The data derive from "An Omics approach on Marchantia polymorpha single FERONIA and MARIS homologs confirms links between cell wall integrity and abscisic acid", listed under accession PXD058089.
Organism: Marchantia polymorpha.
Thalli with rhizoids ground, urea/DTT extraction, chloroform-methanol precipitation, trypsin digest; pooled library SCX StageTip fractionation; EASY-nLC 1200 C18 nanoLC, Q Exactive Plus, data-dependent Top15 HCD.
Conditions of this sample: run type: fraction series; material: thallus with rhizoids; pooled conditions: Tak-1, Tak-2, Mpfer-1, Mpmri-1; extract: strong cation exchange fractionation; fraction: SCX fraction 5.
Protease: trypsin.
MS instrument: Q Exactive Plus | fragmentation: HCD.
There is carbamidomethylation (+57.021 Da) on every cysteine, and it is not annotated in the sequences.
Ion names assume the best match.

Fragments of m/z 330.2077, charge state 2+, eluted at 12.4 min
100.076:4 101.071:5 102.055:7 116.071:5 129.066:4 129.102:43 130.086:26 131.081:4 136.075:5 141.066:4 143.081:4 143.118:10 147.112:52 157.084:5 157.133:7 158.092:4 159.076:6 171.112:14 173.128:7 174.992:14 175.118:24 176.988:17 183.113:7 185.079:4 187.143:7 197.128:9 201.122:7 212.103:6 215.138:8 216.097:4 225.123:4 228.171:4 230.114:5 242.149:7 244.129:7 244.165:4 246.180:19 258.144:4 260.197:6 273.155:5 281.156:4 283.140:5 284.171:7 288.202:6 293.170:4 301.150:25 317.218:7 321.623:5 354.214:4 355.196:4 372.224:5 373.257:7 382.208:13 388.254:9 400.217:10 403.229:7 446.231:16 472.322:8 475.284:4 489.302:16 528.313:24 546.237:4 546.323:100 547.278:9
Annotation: y1-H2O+ at 129.102, y1-NH3+ at 130.086, int GT-CO at 131.081, int GT-H2O at 141.066, int AA at 143.081, a2+ at 143.118, y1+ at 147.112, int GT at 159.076, b2+ at 171.112, int GTA-H2O at 212.103, y2-H2O+ at 228.171, int GTA at 230.114, int AAV at 242.149, int TAA at 244.129, a3+ at 244.165, y2+ at 246.180, int GTAA at 301.150, y3+ at 317.218, y4+ at 388.254, y5+ at 489.302, y6-H2O+ at 528.313, y6+ at 546.323
Assignment: IGTAAVK
Posterior probability: 99%
Calculated monoisotopic mass: 658.4014 Da | Intensity explained: 57% | Order not fixed by the main ion series: none